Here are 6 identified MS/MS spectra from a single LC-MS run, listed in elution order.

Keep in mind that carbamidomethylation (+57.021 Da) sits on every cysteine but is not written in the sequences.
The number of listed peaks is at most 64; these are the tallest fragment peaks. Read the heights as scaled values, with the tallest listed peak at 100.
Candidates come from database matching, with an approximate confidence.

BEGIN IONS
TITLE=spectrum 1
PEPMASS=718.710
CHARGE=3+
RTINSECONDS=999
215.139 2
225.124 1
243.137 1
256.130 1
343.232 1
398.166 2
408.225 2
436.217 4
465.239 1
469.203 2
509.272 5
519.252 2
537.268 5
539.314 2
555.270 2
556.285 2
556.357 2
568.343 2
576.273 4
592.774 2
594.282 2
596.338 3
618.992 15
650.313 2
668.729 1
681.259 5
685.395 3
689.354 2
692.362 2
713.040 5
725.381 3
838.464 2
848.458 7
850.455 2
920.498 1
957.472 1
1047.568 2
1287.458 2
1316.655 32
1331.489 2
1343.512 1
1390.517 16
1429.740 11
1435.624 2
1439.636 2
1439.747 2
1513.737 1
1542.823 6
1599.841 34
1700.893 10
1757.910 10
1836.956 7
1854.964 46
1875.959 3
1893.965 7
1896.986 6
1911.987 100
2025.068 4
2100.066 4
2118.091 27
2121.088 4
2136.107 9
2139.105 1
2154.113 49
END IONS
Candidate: ELGPGTGLLPGDQAYEGRPVK
Estimated probability: 0.99
Calculated monoisotopic mass: 2153.1117 Da
Source protein: Outer membrane protein assembly factor BamA (Amuc_1053, B2UQZ4)
Residues: 44-64
What each peak is: a(2)+ at 215.14, b(2)-H2O+ at 225.12, int. PGT at 256.13, y(3)+ at 343.23, int. PGDQ at 398.17, b(5)-H2O+ at 436.22, int. PGDQA at 469.20, b(6)-H2O+ at 537.27, int. PGTGLL at 539.31, b(6)+ at 555.27, y(5)+ at 556.36, b(7)-H2O+ at 594.28, y(18)+++ at 618.99, y(12)-NH3++ at 650.31, y(6)+ at 685.40, p-NH3+++ at 713.04, b(8)+ at 725.38, b(9)+ at 838.46, y(7)+ at 848.46, y(12)+ at 1316.66, y(13)+ at 1429.74, y(14)+ at 1542.82, y(15)+ at 1599.84, y(16)+ at 1700.89, y(17)+ at 1757.91, y(18)-H2O+ at 1836.96, y(18)+ at 1854.96, y(19)-H2O+ at 1893.97, y(19)+ at 1911.99, y(20)+ at 2025.07, p+ at 2154.11

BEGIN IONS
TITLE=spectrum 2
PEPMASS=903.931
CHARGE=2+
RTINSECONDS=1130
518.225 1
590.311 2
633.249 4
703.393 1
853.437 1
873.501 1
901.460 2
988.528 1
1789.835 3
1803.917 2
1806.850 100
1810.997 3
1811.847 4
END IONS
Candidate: MKEEDWDAVLDTNLK
Estimated probability: 0.90
Calculated monoisotopic mass: 1805.8506 Da
Source protein: 3-oxoacyl-[acyl-carrier-protein] reductase (Amuc_0994, B2UQT7)
Residues: 103-117
What each peak is: b(4)+ at 518.23, y(5)+ at 590.31, b(5)+ at 633.25, y(6)+ at 703.39, y(8)+ at 873.50, y(9)+ at 988.53, p+ at 1806.85

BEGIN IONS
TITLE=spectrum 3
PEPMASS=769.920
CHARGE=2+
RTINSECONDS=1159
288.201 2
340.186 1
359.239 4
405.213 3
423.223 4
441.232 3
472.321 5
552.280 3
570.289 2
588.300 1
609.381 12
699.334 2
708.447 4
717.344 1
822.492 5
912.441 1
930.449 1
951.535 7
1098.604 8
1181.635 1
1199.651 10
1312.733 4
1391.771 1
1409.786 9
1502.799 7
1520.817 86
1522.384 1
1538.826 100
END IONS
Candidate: EPLTFENVHLAIR
Estimated probability: 0.99
Calculated monoisotopic mass: 1537.8253 Da
Source protein: succinate dehydrogenase (Amuc_0985, B2UQS9)
Residues: 637-649
What each peak is: y(2)+ at 288.20, b(3)+ at 340.19, y(3)+ at 359.24, b(4)-H2O+ at 423.22, b(4)+ at 441.23, y(4)+ at 472.32, b(5)-H2O+ at 570.29, b(5)+ at 588.30, y(5)+ at 609.38, b(6)-H2O+ at 699.33, y(6)+ at 708.45, b(6)+ at 717.34, y(7)+ at 822.49, b(8)-H2O+ at 912.44, b(8)+ at 930.45, y(8)+ at 951.54, y(9)+ at 1098.60, y(10)-H2O+ at 1181.64, y(10)+ at 1199.65, y(11)+ at 1312.73, y(12)-H2O+ at 1391.77, y(12)+ at 1409.79, p+ at 1538.83

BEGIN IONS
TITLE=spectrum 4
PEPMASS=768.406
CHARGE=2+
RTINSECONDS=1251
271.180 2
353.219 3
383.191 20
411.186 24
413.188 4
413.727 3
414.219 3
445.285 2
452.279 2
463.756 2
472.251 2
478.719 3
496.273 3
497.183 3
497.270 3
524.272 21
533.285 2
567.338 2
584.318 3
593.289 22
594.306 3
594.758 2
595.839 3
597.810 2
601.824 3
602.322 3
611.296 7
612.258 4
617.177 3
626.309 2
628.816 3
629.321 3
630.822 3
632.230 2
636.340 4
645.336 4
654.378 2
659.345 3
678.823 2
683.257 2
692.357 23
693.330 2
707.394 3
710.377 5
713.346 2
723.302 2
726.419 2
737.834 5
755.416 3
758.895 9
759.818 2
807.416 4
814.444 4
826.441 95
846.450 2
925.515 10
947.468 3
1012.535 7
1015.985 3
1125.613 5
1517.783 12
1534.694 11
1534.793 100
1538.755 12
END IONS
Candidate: [Gln->pyro-Glu]-QEGLLSVPAGPETVR
Estimated probability: 0.90
Calculated monoisotopic mass: 1534.7991 Da
Source protein: Acetylornithine and succinylornithine aminotransferase (Amuc_0872, B2UQH0)
Residues: 376-390
What each peak is: a(4)+ at 383.19, b(4)+ at 411.19, y(8)++ at 413.73, a(5)+ at 496.27, b(5)+ at 524.27, b(6)-H2O+ at 593.29, b(6)+ at 611.30, b(7)-H2O+ at 692.36, b(7)+ at 710.38, b(8)+ at 807.42, y(8)+ at 826.44, y(9)+ at 925.52, y(10)+ at 1012.54, y(11)+ at 1125.61

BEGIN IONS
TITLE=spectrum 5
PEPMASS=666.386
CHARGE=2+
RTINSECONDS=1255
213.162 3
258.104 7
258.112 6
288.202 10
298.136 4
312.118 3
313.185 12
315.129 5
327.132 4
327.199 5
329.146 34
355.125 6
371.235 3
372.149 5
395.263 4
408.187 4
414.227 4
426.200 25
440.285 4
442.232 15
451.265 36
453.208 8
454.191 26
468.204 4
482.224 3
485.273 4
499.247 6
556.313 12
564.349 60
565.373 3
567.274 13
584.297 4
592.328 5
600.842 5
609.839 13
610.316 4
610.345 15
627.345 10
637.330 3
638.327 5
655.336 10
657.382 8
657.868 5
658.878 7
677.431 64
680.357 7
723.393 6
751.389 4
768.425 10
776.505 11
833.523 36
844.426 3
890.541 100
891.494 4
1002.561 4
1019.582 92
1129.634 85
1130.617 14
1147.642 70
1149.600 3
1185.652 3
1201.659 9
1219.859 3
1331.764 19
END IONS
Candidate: IAQEGGVLLYLR
Estimated probability: 0.99
Calculated monoisotopic mass: 1330.7609 Da
Source protein: Riboflavin biosynthesis protein RibBA (ribBA, B2UNE8)
Residues: 285-296
What each peak is: y(2)+ at 288.20, b(3)+ at 313.19, int. QEG at 315.13, int. GGVL at 327.20, int. AQE at 329.15, int. QEGG at 372.15, b(4)+ at 442.23, y(3)+ at 451.27, b(5)-NH3+ at 482.22, b(5)+ at 499.25, y(4)+ at 564.35, y(11)-H2O++ at 600.84, y(11)++ at 609.84, y(11)++ isotope at 610.35, a(7)+ at 627.35, b(7)-H2O+ at 637.33, b(7)+ at 655.34, p-H2O++ at 657.38, p-NH3++ at 657.87, y(5)+ at 677.43, b(8)-NH3+ at 751.39, b(8)+ at 768.43, y(6)+ at 776.51, y(7)+ at 833.52, y(8)+ at 890.54, y(9)-NH3+ at 1002.56, y(9)+ at 1019.58, y(10)-H2O+ at 1129.63, y(10)-NH3+ at 1130.62, y(10)+ at 1147.64, y(11)-NH3+ at 1201.66, p+ at 1331.76

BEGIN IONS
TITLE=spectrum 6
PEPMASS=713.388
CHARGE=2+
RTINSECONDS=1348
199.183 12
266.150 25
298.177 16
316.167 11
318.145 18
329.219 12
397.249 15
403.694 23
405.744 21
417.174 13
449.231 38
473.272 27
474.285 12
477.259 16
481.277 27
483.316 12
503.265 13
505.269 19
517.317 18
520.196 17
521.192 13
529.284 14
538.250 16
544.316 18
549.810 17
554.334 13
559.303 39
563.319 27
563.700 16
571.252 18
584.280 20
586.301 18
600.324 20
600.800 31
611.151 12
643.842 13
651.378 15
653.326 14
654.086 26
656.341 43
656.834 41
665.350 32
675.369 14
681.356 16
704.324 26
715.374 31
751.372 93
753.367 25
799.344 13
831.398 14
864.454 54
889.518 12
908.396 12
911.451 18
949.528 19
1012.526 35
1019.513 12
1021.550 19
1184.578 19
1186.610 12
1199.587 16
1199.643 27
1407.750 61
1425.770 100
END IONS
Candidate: LLTSFITFEQAR
Estimated probability: 0.90
Calculated monoisotopic mass: 1424.7664 Da
Source protein: histidine kinase (Amuc_1727, B2UMI9)
Residues: 58-69
What each peak is: a(2)+ at 199.18, b(4)-H2O+ at 397.25, y(4)+ at 503.27, b(5)-H2O+ at 544.32, y(6)+ at 751.37, y(7)+ at 864.45, y(10)+ at 1199.59, p+ at 1425.77

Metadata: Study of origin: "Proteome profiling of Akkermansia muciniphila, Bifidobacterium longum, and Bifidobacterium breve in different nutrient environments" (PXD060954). Species sampled: Akkermansia muciniphila ATCC BAA-835. Conditions of this sample: strain: ATCC BAA-835; treatment: monoculture; medium: BHI base medium; material: cell pellet; time: 24 h. Digestion of the proteins employed trypsin. Spectra from timsTOF Pro.